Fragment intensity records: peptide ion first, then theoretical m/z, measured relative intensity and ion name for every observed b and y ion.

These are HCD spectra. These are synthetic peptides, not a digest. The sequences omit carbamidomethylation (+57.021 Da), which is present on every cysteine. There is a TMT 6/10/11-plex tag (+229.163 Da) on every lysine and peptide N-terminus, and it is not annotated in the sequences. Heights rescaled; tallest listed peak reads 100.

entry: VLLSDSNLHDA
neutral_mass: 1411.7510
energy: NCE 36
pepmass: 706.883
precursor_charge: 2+
msms:
  205.0819: 2  # y2
  329.2386: 23  # b1
  342.1408: 52  # y3
  442.3227: 27  # b2
  455.2249: 4  # y4
  555.4067: 31  # b3
  604.8455: 7  # b9^2
  642.4388: 13  # b4
  656.2998: 4  # y6
  662.3589: 21  # b10^2
  757.4657: 44  # b5
  844.4977: 27  # b6
  858.3588: 1  # y8
  958.5406: 100  # b7
  971.4429: 1  # y9
  1071.6248: 44  # b8
  1084.5270: 2  # y10

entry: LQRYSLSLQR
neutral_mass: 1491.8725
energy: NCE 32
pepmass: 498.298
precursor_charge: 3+
msms:
  175.1190: 100  # y1
  208.6344: 2  # y3^2
  252.1505: 2  # y4^2
  303.1775: 11  # y2
  308.6925: 3  # y5^2
  314.2106: 52  # b3^2
  343.2543: 29  # b1
  395.7423: 5  # b4^2
  416.2616: 17  # y3
  439.2583: 14  # b5^2
  471.3128: 29  # b2
  495.8003: 17  # b6^2
  503.2936: 83  # y4
  511.7907: 3  # y8^2
  539.3163: 94  # b7^2
  575.8200: 16  # y9^2
  595.8584: 75  # b8^2
  616.3777: 41  # y5
  659.8876: 97  # b9^2
  703.4097: 56  # y6
  866.4730: 40  # y7
  1077.6254: 6  # b7
  1190.7095: 6  # b8

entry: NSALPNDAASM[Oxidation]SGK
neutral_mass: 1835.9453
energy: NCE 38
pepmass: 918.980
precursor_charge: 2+
msms:
  344.2131: 22  # b1
  376.2757: 11  # y1
  431.2452: 35  # b2
  433.2972: 20  # y2
  502.2823: 100  # b3
  520.3292: 18  # y3
  611.8004: 1  # y10^2
  615.3663: 87  # b4
  667.3646: 3  # y4
  712.4191: 2  # b5
  754.3967: 3  # y5
  825.4338: 2  # y6
  826.4620: 4  # b6
  896.4709: 7  # y7
  941.4890: 22  # b7
  1011.4978: 2  # y8
  1012.5261: 5  # b8
  1083.5632: 5  # b9
  1170.5952: 3  # b10
  1222.5935: 8  # y10

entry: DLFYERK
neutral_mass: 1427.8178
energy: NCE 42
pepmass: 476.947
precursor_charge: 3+
msms:
  266.6920: 13  # y2^2
  331.2133: 3  # y3^2
  345.1971: 92  # b1
  376.2757: 69  # y1
  412.7450: 5  # y4^2
  458.2812: 100  # b2
  486.2792: 8  # y5^2
  527.2820: 4  # b6^2
  532.3768: 2  # y2
  542.8213: 39  # y6^2
  605.3496: 77  # b3
  768.4130: 14  # b4
  897.4556: 9  # b5

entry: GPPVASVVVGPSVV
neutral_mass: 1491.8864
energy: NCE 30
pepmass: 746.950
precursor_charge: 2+
msms:
  217.1547: 9  # y2
  287.1917: 2  # b1
  304.1867: 2  # y3
  384.2444: 1  # b2
  401.2395: 38  # y4
  458.2609: 36  # y5
  557.3293: 19  # y6
  580.3656: 11  # b4
  651.4027: 14  # b5
  656.3978: 3  # y7
  738.4348: 25  # b6
  837.5032: 56  # b7
  936.5716: 100  # b8
  1035.6400: 90  # b9
  1092.6615: 51  # b10

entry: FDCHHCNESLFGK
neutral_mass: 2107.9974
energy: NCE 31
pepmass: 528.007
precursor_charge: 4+
msms:
  217.1522: 2  # y2^2
  290.6864: 16  # y3^2
  376.2757: 16  # y1
  400.8340: 3  # b7^3
  433.2972: 100  # y2
  443.8483: 8  # b8^3
  463.7107: 7  # b5^2
  472.8589: 11  # b9^3
  492.2656: 9  # b2
  543.7260: 10  # b6^2
  580.3656: 56  # y3
  600.7474: 14  # b7^2
  665.2687: 29  # b8^2
  693.4497: 4  # y4
  708.7847: 38  # b9^2
  765.3268: 9  # b10^2
  789.3551: 10  # b4
  926.4141: 5  # b5

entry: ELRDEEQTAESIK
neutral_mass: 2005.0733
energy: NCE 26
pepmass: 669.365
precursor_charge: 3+
msms:
  372.2161: 28  # b4^2
  376.2757: 33  # y1
  436.7374: 28  # b5^2
  489.3598: 11  # y2
  501.2587: 33  # b6^2
  565.2880: 11  # b7^2
  576.3918: 58  # y3
  615.8118: 30  # b8^2
  651.3304: 60  # b9^2
  705.4344: 28  # y4
  715.8517: 100  # b10^2
  759.3677: 42  # b11^2
  767.8992: 7  # y11^2
  776.4716: 20  # y5
  815.9097: 30  # b12^2
  824.4412: 22  # y12^2
  877.5192: 8  # y6
  1005.5778: 9  # y7
  1263.6630: 11  # y9

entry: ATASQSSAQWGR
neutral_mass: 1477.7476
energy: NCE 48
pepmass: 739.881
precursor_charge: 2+
msms:
  175.1190: 97  # y1
  232.1404: 24  # y2
  301.2073: 100  # b1
  396.1934: 8  # y7^2
  402.2550: 68  # b2
  418.2197: 22  # y3
  473.2921: 78  # b3
  546.2783: 11  # y4
  560.3242: 61  # b4
  617.3154: 20  # y5
  688.3827: 38  # b5
  704.3475: 15  # y6
  775.4147: 40  # b6
  791.3795: 14  # y7
  862.4468: 25  # b7
  1006.4701: 11  # y9

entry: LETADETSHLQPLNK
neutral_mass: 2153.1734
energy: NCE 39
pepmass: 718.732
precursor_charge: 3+
msms:
  343.2543: 11  # b1
  350.7314: 5  # y4^2
  376.2757: 31  # y1
  471.3027: 2  # y6^2
  472.2969: 16  # b2
  490.3187: 41  # y2
  539.8322: 1  # y7^2
  573.3445: 11  # b3
  603.4027: 17  # y3
  607.2985: 20  # b9^2
  644.3817: 12  # b4
  663.8406: 6  # b10^2
  700.4555: 100  # y4
  727.8699: 5  # b11^2
  759.4086: 36  # b5
  828.5141: 10  # y5
  888.4512: 19  # b6
  941.5981: 6  # y6
  989.4989: 16  # b7
  1076.5309: 32  # b8
  1213.5898: 2  # b9

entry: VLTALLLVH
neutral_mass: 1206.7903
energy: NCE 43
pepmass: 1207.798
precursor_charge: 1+
msms:
  156.0768: 19  # y1
  255.1452: 4  # y2
  329.2386: 51  # b1
  442.3227: 36  # b2
  543.3704: 70  # b3
  614.4075: 100  # b4
  727.4915: 81  # b5
  840.5756: 26  # b6

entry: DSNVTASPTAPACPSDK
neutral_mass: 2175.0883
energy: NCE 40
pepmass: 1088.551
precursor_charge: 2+
msms:
  345.1971: 39  # b1
  376.2757: 100  # y1
  432.2292: 19  # b2
  491.3027: 11  # y2
  546.2721: 85  # b3
  645.3405: 50  # b4
  675.3875: 91  # y4
  746.3882: 55  # b5
  817.4253: 50  # b6
  835.4181: 28  # y5
  904.4573: 40  # b7
  906.4553: 6  # y6
  1003.5080: 43  # y7
  1074.5452: 13  # y8
  1102.5577: 11  # b9
  1272.6455: 9  # y10